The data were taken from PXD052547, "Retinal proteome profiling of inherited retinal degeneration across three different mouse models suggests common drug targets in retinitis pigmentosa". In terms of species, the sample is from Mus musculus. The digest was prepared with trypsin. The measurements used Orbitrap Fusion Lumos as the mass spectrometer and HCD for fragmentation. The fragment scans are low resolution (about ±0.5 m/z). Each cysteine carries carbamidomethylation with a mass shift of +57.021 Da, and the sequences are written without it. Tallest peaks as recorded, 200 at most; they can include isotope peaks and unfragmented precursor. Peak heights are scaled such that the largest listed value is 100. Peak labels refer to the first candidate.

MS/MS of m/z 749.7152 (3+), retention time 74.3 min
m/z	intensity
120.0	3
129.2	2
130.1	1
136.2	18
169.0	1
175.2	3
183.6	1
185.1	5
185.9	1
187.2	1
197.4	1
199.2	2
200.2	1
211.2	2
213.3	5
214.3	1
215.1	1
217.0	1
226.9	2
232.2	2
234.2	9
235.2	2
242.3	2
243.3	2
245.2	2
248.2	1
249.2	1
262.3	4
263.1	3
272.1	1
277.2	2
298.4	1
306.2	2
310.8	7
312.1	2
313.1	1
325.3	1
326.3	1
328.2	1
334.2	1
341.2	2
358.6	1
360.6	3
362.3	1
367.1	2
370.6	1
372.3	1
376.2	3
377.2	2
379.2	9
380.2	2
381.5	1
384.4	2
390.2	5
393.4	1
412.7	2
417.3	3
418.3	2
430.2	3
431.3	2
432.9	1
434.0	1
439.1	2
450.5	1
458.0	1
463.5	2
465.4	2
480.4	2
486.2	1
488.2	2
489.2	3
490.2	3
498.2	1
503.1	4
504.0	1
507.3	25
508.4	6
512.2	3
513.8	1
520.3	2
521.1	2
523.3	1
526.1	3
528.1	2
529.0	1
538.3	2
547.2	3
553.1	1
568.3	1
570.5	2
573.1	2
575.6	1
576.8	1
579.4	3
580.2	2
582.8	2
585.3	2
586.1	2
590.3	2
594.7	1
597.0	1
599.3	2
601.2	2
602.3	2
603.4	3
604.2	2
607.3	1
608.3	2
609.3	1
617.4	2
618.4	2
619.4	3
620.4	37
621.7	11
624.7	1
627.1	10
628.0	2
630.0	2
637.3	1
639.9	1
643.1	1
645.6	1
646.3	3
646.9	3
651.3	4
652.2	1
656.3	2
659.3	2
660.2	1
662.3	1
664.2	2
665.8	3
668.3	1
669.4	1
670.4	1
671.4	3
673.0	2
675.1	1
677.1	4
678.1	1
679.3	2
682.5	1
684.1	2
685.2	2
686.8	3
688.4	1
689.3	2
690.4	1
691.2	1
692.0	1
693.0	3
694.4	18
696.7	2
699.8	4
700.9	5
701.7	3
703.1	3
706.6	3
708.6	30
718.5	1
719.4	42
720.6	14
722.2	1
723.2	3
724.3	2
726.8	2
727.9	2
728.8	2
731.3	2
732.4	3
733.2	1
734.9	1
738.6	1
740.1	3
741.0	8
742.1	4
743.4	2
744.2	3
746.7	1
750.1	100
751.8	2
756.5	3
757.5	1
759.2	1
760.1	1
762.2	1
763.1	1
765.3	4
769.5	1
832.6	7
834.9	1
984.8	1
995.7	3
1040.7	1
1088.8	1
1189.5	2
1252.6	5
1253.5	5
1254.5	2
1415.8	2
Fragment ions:
* 719.4 = y6 or y12^2
* 620.4 = y5
* 708.6 = b12^2
* 507.3 = y4
* 136.2 = Y immonium
* 627.1 = b11^2
* 234.2 = a2
* 379.2 = y3
* 310.8 = y5^2
* 832.6 = y7
* 508.4 = y4 iso1
* 1252.6 = b11
* 390.2 = b3
* 1253.5 = b11 iso1
* 765.3 = b13^2
* 262.3 = b2
* 175.2 = y1
* 380.2 = y3 iso1
* 232.2 = y2
Top candidate: NFQIVHADDPDYIVLQFGR (prob. 99%)
Elemental formula: C103H151N27O30 | Calculated mass: 2246.1120 Da | Precursor error: +5.2 ppm | Cleavages seen: 10 of 18 | Source protein: Tubby-related protein 1 (Tulp1, Q9Z273) | Location: 491-509 | Protein's organism: Mus musculus